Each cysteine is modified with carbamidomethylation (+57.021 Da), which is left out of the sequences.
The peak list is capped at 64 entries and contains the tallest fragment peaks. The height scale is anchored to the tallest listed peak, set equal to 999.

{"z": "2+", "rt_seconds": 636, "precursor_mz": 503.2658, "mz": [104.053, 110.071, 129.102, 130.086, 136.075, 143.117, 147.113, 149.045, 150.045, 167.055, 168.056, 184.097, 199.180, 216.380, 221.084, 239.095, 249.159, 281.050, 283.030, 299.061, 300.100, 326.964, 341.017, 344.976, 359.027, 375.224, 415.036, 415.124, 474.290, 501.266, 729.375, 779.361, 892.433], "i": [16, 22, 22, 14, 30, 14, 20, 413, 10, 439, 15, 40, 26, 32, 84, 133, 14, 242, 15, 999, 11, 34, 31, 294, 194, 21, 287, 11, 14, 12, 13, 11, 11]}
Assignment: IISDAMK[Succinyl]K
Confidence: 40%
Observed mass: 1004.517 Da
Labelled peaks: 104.053 is imm M, 129.102 is y1-18, 130.086 is y1-17, 147.113 is y1, 199.180 is a2, 375.224 is y2, 779.361 is y6, 892.433 is y7

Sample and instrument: Sample from Mus musculus. Recorded for this sample: strain: C57BL/6; material: brain tissue; treatment: sham (saline injection); time: 3 days after surgery; extract: succinyllysine-enriched peptides. The proteins underwent trypsin digestion. The peptide ions were fragmented by HCD; the mass spectrometer was Q Exactive HF.